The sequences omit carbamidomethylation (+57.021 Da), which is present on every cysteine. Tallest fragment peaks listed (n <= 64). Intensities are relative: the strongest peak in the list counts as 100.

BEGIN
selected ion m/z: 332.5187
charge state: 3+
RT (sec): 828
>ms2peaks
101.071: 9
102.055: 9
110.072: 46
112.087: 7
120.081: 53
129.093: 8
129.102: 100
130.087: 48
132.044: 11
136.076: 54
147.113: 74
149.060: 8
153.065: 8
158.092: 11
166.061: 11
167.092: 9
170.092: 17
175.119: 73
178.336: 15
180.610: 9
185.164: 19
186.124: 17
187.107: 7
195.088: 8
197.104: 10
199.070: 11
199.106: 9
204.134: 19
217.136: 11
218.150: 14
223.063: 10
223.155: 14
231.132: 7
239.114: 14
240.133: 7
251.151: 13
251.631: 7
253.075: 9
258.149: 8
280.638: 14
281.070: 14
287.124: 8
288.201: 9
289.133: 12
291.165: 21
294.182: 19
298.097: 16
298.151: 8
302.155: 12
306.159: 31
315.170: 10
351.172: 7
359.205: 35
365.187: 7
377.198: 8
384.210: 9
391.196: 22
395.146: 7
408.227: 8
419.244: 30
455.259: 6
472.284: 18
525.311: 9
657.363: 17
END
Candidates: {"THLHNVFK": "95%"}
Chemical formula: C46H70N14O11 | Monoisotopic mass: 994.5348 Da | Mass error: -0.6 ppm | Bonds covered: 4 of 7 | Measured neutral mass: 994.534 Da
Matched peaks: 129.102 (y1-H2O), 147.113 (y1), 120.081 (Imm-F), 130.087 (y1-NH3), 110.072 (Imm-H), 294.182 (y2), 239.114 (b2), 302.155 (b5²⁺)

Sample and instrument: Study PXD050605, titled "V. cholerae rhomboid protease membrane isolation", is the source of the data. Organism(s): Vibrio cholerae O1 biovar El Tor str. N16961. The sample: strain: N16961; material: membrane fraction; fraction: gel band 10. Protease used: trypsin. Spectrometer: Orbitrap Fusion Lumos.